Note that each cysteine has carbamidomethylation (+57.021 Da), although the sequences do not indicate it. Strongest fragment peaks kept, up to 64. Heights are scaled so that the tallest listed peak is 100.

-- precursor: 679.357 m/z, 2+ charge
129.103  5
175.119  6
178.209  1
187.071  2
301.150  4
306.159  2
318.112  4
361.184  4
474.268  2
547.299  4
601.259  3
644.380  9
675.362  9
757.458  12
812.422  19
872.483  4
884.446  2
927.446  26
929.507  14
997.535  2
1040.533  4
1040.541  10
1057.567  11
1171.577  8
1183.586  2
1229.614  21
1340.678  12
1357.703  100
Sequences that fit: {"KGDQGDIGLIGER": "almost certain"}
Molecular formula: C56H96N18O21 | Intensity explained: 68% | Cleavages seen: 9 of 12 | From protein: Collagen alpha-1(IV) chain (LOC113501211, A0A7E5WD26) | Residues: 1099-1111 | Taxon: Trichoplusia ni | Order taken from the database: G2-D3, G8-L9, G11-E12
Labelled peaks: 175.119 is y1, 301.150 is b3, 361.184 is y3, 474.268 is y4, 601.259 is b6, 644.380 is y6, 757.458 is y7, 872.483 is y8, 884.446 is b9, 929.507 is y9, 997.535 is b10, 1040.541 is y10-NH3, 1057.567 is y10, 1229.614 is y12, 1357.703 is precursor

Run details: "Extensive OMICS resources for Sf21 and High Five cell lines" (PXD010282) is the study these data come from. Species listed for the study: Spodoptera frugiperda and Trichoplusia ni. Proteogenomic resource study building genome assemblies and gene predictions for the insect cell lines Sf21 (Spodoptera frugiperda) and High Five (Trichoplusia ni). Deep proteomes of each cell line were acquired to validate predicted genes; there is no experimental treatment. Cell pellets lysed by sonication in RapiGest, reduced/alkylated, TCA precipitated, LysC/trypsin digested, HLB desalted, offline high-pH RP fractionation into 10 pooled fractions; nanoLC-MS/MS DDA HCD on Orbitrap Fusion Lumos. Sample conditions: strain: High Five; material: cells; extract: tryptic peptides, high pH reversed-phase prefractionated; method: MaxQuant Andromeda peak list, HCD FTMS. Protease: trypsin. Multiply charged fragments may be listed at their singly charged m/z, since the data were charge-deconvoluted.